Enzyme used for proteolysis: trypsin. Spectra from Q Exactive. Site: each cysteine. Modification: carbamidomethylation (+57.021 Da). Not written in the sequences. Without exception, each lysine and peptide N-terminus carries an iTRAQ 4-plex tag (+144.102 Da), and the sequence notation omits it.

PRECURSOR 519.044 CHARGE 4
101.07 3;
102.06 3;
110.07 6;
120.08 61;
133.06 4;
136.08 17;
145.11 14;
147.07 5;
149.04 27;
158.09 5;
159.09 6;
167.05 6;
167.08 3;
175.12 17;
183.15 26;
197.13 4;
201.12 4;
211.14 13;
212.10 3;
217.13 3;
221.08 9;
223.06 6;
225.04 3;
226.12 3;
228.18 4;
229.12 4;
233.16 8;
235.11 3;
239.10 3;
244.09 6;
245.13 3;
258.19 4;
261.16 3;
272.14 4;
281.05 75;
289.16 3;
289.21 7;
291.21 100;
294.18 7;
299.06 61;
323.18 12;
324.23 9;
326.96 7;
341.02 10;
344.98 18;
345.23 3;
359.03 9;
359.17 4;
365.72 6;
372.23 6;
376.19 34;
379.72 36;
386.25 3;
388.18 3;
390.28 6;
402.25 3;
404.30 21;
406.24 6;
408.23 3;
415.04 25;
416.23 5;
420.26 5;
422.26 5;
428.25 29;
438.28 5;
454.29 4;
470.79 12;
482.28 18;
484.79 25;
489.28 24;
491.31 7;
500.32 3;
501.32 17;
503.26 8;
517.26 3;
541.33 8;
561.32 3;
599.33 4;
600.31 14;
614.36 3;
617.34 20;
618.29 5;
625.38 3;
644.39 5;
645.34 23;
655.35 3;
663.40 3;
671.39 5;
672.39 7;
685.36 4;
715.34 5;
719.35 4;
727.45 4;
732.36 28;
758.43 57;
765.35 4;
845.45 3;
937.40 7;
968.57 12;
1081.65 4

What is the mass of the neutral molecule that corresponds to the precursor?
From (m/z − 1.00728) × 4 we get 2072.147 Da.

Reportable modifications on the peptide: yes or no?
Modifications to report: none.

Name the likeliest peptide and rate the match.
1) TVHYLPILFIDQLSNR (99%)

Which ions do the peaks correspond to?
101.07: imm Q, 110.07: imm H, 120.08: imm F, 136.08: imm Y, 145.11: whole tag, 158.09: y1-NH3, 175.12: y1, 183.15: int. LP-CO, 201.12: int. LS, 211.14: int. LP, 229.12: int. ID, 233.16: int. LF-CO, 244.09: int. DQ, 261.16: int. LF, 272.14: y2-NH3, 289.16: y2, 323.18: b4++, 324.23: int. LPI, 345.23: b2, 359.17: y3-NH3, 376.19: y3, 379.72: b5++, 428.25: b6++, 454.29: a3, 482.28: b3, 484.79: b7++, 489.28: y4, 541.33: b8++, 599.33: y5-H2O, 600.31: y5-NH3, 617.34: y5, 645.34: b4, 715.34: y6-NH3, 732.36: y6, 758.43: b5, 845.45: y7, 968.57: b7, 1081.65: b8